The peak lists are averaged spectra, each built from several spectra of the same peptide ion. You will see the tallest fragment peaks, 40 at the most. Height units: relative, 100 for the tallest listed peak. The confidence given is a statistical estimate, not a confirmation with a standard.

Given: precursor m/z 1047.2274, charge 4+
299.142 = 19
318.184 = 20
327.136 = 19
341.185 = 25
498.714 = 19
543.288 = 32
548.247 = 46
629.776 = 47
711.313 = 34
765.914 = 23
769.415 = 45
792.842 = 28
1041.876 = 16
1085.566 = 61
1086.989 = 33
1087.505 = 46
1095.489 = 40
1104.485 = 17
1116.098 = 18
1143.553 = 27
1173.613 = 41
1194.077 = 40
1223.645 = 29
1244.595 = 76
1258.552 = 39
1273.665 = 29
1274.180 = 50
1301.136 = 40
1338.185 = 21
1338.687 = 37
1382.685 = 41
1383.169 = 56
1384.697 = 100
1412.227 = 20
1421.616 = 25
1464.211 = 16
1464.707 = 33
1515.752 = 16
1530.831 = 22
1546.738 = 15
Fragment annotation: 1384.697 is y13, 1085.566 is y10, 1383.169 is y24²⁺, 629.776 is b10²⁺, 548.247 is b9²⁺, 1087.505 is y19²⁺, 1095.489 is b9, 1258.552 is b10, 711.313 is b11²⁺, 1464.707 is y25²⁺, 543.288 is y10²⁺, 792.842 is b12²⁺, 1421.616 is b11, 498.714 is b8²⁺, 327.136 is int(YY), 299.142 is int(YY-CO), 1515.752 is y14
Proposed sequence: M[+15.9949]YGEKQENVYYYITTLNEN[+0.9840]YHMPAMPEGAEEGIRK
Certainty: low, 50%
Lower-ranked matches: M[+15.9949]YGEKQENVYYYITTLN[+0.9840]ENYHMPAMPEGAEEGIRK (low, 40%)
Protein's organism: Escherichia coli

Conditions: The sample comes from Escherichia coli. Precursor fragmentation: HCD.